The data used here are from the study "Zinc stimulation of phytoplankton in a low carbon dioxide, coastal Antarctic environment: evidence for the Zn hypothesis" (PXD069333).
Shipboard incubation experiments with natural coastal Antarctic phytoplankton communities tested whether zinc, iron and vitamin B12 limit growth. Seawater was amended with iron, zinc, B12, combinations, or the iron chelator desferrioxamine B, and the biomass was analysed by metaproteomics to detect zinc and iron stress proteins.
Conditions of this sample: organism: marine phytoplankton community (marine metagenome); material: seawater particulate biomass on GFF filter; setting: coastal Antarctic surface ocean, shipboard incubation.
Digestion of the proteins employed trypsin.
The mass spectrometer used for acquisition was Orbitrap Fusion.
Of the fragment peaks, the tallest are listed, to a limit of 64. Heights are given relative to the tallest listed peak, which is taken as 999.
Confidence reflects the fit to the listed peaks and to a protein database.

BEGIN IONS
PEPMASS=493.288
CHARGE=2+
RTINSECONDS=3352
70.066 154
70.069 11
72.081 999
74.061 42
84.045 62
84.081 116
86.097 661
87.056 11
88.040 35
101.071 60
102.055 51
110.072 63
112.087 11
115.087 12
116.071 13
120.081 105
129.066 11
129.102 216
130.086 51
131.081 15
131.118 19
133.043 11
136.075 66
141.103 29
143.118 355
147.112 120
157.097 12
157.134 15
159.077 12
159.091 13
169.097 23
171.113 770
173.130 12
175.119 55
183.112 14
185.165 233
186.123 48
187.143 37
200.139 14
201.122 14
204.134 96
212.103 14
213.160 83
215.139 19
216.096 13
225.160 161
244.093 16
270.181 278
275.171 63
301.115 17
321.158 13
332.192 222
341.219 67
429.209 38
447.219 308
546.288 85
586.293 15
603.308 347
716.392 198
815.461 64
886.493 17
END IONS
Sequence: VGLIGVN[+0.9840]GAGK
How sure: 50%
Could also be: VGLLGVN[+0.9840]GAGK 50%
Neutral mass: 984.561 Da
Fragment annotation under the best match: 147.112 y1; 204.134 y2; 275.171 y3; 332.192 y4; 447.219 y5; 546.288 y6; 603.308 y7; 716.392 y8; 886.493 y10; 157.097 b2; 270.181 b3; 130.086 y1-NH3; 186.123 y2-H2O; 129.102 a2; 101.071 internal-GA-CO; 129.066 internal-GA; 143.118 internal-GL-CO; 171.113 internal-GL; 244.093 internal-N[+0.9840]GA; 301.115 internal-N[+0.9840]GAG; 341.219 internal-GLIG; 72.081 immonium V; 84.081 immonium K-NH3; 86.097 immonium L/I